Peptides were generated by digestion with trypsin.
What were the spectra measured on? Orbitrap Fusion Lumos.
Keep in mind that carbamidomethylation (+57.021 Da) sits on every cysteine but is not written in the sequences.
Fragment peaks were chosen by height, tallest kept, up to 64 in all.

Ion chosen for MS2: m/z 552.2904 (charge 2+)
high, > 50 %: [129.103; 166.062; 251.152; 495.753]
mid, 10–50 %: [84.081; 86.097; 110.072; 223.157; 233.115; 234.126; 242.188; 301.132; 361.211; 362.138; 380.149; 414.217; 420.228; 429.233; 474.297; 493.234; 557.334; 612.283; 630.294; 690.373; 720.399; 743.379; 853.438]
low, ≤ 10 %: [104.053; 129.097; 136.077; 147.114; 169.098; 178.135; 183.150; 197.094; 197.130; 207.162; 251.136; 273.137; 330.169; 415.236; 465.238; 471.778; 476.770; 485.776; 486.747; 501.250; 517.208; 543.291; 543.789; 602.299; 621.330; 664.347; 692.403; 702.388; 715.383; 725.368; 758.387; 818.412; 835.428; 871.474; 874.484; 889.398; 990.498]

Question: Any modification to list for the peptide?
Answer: Negative.

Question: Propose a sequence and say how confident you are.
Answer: IHYSEIKVD
Conf.: 0.99
Competing matches: none close

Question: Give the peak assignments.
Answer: 84.081 -> Imm-K-NH3, 86.097 -> Imm-L/I, 110.072 -> Imm-H, 136.077 -> Imm-Y, 223.157 -> a2+, 233.115 -> y2+, 242.188 -> internal IK, 251.152 -> b2+, 273.137 -> internal HY-CO, 301.132 -> internal HY, 330.169 -> internal SEI, 361.211 -> y3+, 362.138 -> internal YSE-H2O, 380.149 -> internal YSE, 414.217 -> b3+, 474.297 -> y4+, 476.770 -> b8-H2O++, 485.776 -> b8++, 486.747 -> y8-H2O++, 493.234 -> internal YSEI, 495.753 -> y8++, 501.250 -> b4+, 517.208 -> internal HYSE, 543.291 -> prec-H2O++, 543.789 -> prec-H2O++ isotope, 602.299 -> a5+, 612.283 -> b5-H2O+, 630.294 -> b5+, 690.373 -> y6+, 715.383 -> a6+, 725.368 -> b6-H2O+, 743.379 -> b6+, 835.428 -> y7-H2O+, 853.438 -> y7+, 871.474 -> b7+, 990.498 -> y8+